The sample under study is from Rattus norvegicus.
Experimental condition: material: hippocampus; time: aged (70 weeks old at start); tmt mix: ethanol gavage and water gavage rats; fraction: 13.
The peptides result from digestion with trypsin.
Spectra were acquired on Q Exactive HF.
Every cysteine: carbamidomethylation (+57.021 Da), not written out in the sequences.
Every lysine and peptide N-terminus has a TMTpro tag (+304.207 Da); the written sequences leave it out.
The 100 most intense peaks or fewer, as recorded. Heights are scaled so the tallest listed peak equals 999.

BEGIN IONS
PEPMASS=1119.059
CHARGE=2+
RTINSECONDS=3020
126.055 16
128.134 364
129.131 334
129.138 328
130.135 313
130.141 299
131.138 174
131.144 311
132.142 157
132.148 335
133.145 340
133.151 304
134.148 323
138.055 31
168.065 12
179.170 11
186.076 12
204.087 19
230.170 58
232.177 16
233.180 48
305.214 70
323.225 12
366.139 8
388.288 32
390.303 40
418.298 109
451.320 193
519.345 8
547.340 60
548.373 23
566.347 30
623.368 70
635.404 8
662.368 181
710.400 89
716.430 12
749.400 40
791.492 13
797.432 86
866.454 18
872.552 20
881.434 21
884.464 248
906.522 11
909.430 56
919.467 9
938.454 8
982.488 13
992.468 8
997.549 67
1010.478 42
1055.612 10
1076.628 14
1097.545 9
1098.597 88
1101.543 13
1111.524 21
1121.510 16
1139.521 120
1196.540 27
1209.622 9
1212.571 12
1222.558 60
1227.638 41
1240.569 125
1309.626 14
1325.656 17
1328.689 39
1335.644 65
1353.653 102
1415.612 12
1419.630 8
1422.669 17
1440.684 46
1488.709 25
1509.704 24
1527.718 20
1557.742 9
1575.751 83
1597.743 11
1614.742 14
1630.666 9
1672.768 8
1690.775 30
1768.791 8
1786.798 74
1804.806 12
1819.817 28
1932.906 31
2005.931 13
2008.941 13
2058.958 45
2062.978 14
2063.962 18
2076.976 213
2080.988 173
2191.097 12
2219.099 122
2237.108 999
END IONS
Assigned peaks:
- y1+ +K, 451.320
- y2+ +D, 566.347
- y3+ +G, 623.368
- y4+ +S, 710.400
- y5+ +S, 797.432
- y6+ +S, 884.464
- y7+ +I, 997.549
- y8+ +T, 1098.597
- y9+ +E, 1227.638
- y10+ +T, 1328.689
- y11+ +C, 1488.709
- y12+ +S, 1575.751
- y13+ +D, 1690.775
- y14+ +E, 1819.817
- b1+ +L, 418.298
- b2+ +E, 547.340
- b3+ +D, 662.368
- b4+ +S, 749.400
- b5+ +C, 909.430
- b6+ +T, 1010.478
- b7+ +E, 1139.521
- b8+ +T, 1240.569
- b9+ +I, 1353.653
- b10+ +S, 1440.684
- b11+ +S, 1527.718
- b12+ +S, 1614.742
- b14+ +GD, 1786.798
- y6-H2O+, 866.454
- y9-H2O+, 1209.622
- y12-H2O+, 1557.742
- y13-H2O+, 1672.768
- b6-H2O+, 992.468
- b7-H2O+, 1121.510
- b8-H2O+, 1222.558
- b9-H2O+, 1335.644
- b10-H2O+, 1422.669
- b11-H2O+, 1509.704
- b14-H2O+, 1768.791
- a1+, 390.303
- a2+, 519.345
- a5+, 881.434
- a6+, 982.488
- a7+, 1111.524
- a8+, 1212.571
- a9+, 1325.656
- p+, 2237.108
- intact tag, 305.214
- reporter ion, 128.134
- reporter ion, 129.131
- reporter ion, 129.138
- reporter ion, 130.135
- reporter ion, 130.141
- reporter ion, 131.138
- reporter ion, 131.144
- reporter ion, 132.142
- reporter ion, 132.148
- reporter ion, 133.145
- reporter ion, 133.151
- reporter ion, 134.148
Top hit: LEDSCTETISSSGDK (0.99)
Formula: C79[13C]14H155N19[15N]4O37S; Matched intensity: 86%; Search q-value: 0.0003; Source protein: A-kinase anchor protein 1, mitochondrial (Akap1, O88884); Protein positions: 467-481; Residues whose order the peaks leave open: none